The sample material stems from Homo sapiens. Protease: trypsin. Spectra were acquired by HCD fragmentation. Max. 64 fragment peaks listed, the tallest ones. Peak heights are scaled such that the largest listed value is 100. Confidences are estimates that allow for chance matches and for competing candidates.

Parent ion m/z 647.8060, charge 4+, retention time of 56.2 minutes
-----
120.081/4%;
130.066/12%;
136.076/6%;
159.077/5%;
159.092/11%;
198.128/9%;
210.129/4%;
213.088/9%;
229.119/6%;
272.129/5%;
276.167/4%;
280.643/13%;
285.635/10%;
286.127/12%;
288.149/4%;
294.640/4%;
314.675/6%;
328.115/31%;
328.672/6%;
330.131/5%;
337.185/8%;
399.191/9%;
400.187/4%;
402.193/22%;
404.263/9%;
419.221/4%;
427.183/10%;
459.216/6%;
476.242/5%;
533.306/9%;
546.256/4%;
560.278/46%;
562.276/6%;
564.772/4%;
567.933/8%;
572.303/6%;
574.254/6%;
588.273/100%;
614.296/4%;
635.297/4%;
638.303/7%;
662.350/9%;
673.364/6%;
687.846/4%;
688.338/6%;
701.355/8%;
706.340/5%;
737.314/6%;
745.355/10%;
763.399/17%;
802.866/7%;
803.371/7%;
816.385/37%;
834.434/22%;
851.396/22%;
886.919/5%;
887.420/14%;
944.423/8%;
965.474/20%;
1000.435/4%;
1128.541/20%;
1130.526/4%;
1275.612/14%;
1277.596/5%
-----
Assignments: 404.263 y3 +TRK; 533.306 y4 +E; 662.350 y5 +E; 763.399 y6 +T; 834.434 y7 +A; 965.474 y8 +M; 1128.541 y9 +Y; 564.772 y9++; 1275.612 y10 +F; 638.303 y10++; 687.846 y11++ +V; 745.355 y12++ +D; 802.866 y13++ +D; 851.396 y14++ +P; 567.933 y14+++; 886.919 y15++ +A; 944.423 y16++ +D; 288.149 b2 +RM; 402.193 b3 +N; 588.273 b4 +W; 294.640 b4++; 701.355 b5 +I; 816.385 b6 +D; 887.420 b7 +A; 285.635 b4-H2O++; 286.127 b4-NH3++; 400.187 b6-NH3++; 803.371 b13-H2O++; 560.278 a4; 673.364 a5; 213.088 int. PD; 229.119 int. ID; 328.115 int. PDD; 330.131 int. DDV; 427.183 int. PDDV; 574.254 int. PDDVF; 737.314 int. PDDVFY; 120.081 immonium F; 136.076 immonium Y; 159.092 immonium W
Likeliest peptide: RMNWIDAPDDVFYMATEETRK
Conf.: very high
Modified residues: none | Molecular formula: C113H170N30O36S2 | Monoisotopic mass: 2587.1835 Da | Error: +4.4 ppm | Order not fixed by the main ion series: R1-M2, T19-K21